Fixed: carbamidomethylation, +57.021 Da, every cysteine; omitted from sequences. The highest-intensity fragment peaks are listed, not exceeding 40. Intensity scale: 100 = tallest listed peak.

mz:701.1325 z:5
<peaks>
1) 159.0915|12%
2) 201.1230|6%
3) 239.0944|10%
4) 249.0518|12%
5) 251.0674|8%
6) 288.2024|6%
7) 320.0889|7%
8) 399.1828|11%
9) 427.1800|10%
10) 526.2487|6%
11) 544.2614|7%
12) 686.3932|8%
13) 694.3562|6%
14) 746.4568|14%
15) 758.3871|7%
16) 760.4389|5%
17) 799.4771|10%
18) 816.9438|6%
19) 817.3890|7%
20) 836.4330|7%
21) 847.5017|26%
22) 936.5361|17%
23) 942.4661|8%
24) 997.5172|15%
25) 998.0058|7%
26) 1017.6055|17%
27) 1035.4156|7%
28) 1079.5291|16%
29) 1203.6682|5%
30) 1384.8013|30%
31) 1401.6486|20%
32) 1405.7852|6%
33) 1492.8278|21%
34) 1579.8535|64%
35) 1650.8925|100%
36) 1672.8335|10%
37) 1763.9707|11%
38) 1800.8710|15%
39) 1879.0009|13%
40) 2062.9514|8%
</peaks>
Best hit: YPIEHGIITNWDDM[Oxidation]EK[Formyl]IWHHTFYNELR, probability 0.25; alternatively YP[Oxidation]IEHGIITNWDDMEK[Formyl]IWHHTFYNELR, probability 0.05
Localization is not certain.
Observed mass: 3500.626 Da
Peaks accounted for for the leading candidate: 288.2024 (y2), 694.3562 (y5), 942.4661 (y7), 1079.5291 (y8), 758.3871 (y11(2+)), 836.4330 (y12(2+)), 1800.8710 (y13), 2062.9514 (y15), 159.0915 (imm. W)

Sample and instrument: Sampled organism(s): Homo sapiens. Recorded for this sample: material: kidney glomeruli (laser-microdissected, FFPE biopsy); clinical group: control (time zero kidney transplant). The proteins were cleaved with trypsin. Recorded on Q Exactive.